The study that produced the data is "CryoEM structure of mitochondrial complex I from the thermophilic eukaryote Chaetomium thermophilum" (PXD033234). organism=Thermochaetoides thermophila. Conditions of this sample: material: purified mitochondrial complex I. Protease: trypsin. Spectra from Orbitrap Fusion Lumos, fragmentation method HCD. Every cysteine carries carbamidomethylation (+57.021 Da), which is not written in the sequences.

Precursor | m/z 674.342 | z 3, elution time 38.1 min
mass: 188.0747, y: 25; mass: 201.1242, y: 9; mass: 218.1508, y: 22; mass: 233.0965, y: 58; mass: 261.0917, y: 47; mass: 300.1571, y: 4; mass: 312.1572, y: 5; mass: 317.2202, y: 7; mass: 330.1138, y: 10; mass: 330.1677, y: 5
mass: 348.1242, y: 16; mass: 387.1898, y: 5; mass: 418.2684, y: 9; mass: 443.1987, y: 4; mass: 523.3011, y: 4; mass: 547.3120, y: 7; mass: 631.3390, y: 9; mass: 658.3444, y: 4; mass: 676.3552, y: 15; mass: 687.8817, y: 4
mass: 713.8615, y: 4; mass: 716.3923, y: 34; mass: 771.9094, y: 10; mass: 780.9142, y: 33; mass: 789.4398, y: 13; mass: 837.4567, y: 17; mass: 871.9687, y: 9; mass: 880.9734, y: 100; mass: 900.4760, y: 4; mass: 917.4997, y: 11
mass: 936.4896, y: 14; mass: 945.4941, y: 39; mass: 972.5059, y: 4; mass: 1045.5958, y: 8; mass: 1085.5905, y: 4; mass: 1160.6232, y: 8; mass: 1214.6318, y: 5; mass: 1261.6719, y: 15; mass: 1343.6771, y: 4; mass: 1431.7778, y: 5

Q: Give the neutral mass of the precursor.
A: 2020.004 Da, where the mass equals 3 times (m/z − 1.00728).

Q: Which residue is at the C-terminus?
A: It is lysine (K).

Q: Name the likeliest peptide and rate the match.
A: MESLEGLTDKQIEETVAK
Chance of being right: 0.99

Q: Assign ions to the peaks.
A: y16 2+ at 880.97, a2 at 233.10, b2 at 261.09, y17 2+ at 945.49, y13 2+ at 716.39, y14 2+ at 780.91, y2 at 218.15, y15 2+ at 837.46, b3 at 348.12, y11 at 1261.67, y6 at 676.36, y17-H2O 2+ at 936.49, y7 at 789.44, y8 at 917.50, y14-H2O 2+ at 771.91, b3-H2O at 330.11, y4 at 418.27, y11 2+ at 631.34, y2-NH3 at 201.12, y16-H2O 2+ at 871.97, y10 at 1160.62, y9 at 1045.60, y5 at 547.31, y3 at 317.22, internal SLEG at 387.19, y13 at 1431.78, y6-NH3 2+ at 330.17, y9 2+ at 523.30, y6-H2O at 658.34, y12 2+ at 687.88, y8-NH3 at 900.48, b4-H2O at 443.20, internal LEG at 300.16

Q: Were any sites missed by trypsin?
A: Yes; the enzyme missed 1, after K10.

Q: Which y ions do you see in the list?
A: y2, y3, y4, y5, y6, y7, y8, y9, y10, y11, y12, y13, y14, y15, y16 and y17.

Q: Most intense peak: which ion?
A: m/z 880.9734 represents y16 2+, namely the last 16 residues (SLEGLTDKQIEETVAK), charge 2+.

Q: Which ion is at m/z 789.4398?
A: That peak, m/z 789.4398, is y7: the last 7 residues (IEETVAK), charge 1+.